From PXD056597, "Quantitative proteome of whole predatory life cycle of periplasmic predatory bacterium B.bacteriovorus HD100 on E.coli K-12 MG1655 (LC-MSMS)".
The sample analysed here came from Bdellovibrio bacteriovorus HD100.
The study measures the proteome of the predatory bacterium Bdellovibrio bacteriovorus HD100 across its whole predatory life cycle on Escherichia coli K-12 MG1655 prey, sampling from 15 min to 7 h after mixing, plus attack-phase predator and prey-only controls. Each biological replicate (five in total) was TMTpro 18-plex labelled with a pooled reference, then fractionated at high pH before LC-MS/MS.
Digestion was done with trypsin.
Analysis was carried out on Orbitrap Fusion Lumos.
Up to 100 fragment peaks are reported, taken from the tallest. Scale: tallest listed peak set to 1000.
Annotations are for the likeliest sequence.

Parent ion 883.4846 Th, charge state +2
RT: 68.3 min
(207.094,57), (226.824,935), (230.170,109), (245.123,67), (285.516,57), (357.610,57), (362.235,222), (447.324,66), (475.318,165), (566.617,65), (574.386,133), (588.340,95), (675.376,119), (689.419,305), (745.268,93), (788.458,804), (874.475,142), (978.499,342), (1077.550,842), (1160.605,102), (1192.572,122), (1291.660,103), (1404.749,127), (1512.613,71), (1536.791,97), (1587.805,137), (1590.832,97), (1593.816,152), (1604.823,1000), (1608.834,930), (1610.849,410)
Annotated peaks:
y2-NH3 245.123
b1 362.235
a2 447.324
b2 475.318
b3 574.386
y5 588.340
y6 675.376
b4 689.419
y7 788.458
parent-H2O^2 874.475
b7 978.499
y10 1077.550
b9-H2O 1160.605
y11 1192.572
y12 1291.660
y13 1404.749
Candidate: (+304.21)-GLVDSSDLSLNVSR
ID confidence: 99%
Modified residues: a TMTpro tag on the N-terminus
Mass error: +0.2 ppm
Intensity explained: 47%
Bond coverage: 7 of 13
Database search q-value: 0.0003
Observed mass: 1764.955 Da
Order taken from the database: S5-D7, L10-R14